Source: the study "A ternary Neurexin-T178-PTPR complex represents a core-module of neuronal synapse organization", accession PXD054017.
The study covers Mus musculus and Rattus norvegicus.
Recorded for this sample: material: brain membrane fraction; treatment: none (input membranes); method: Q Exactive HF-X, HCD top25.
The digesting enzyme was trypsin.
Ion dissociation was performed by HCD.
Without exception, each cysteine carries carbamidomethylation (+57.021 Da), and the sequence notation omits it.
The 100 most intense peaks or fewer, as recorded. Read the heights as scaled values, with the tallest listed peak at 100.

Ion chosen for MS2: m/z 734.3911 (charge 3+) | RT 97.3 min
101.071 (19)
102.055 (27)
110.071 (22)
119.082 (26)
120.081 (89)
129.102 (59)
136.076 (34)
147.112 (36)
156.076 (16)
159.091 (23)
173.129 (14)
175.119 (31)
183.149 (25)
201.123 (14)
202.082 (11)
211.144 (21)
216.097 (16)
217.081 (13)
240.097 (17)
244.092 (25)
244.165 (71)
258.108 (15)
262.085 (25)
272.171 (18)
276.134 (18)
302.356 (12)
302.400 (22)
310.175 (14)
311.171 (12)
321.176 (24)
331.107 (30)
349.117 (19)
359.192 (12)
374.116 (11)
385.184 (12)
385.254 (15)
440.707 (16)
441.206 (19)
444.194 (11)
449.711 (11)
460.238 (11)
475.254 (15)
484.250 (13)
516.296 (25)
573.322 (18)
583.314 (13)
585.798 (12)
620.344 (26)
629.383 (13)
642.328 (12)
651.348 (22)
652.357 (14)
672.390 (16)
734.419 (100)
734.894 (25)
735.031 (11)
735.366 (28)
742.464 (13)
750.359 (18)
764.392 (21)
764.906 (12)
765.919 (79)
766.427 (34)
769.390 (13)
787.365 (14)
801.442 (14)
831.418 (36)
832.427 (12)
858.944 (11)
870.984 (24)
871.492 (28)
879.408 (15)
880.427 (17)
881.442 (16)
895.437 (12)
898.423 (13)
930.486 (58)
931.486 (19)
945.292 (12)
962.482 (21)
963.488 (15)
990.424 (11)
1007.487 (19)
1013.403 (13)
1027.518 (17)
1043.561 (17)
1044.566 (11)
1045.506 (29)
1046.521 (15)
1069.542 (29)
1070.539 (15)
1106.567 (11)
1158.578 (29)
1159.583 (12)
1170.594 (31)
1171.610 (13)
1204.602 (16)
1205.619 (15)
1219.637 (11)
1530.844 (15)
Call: KVSVSESNVLLDEEVLTDPK
P(correct): 0.99
Mods: none | Calculated monoisotopic mass: 2200.1475 Da | Error: +1.8 ppm | Explained intensity: 25% | Cleavages seen: 11 of 19 | Precursor neutral mass: 2200.151 Da
Peak labels:
imm E	102.055
y1-H2O	129.102
y1	147.112
b2-NH3	211.144
y2	244.165
y3	359.192
internal-DEE	374.116
y4	460.238
y5	573.322
y6	672.390
y7	801.442
b8	831.418
b8 M+1	832.427
b9	930.486
b9 M+1	931.486
b10	1043.561
b10 M+1	1044.566
y9	1045.506
y9 M+1	1046.521
y10	1158.578
y10 M+1	1159.583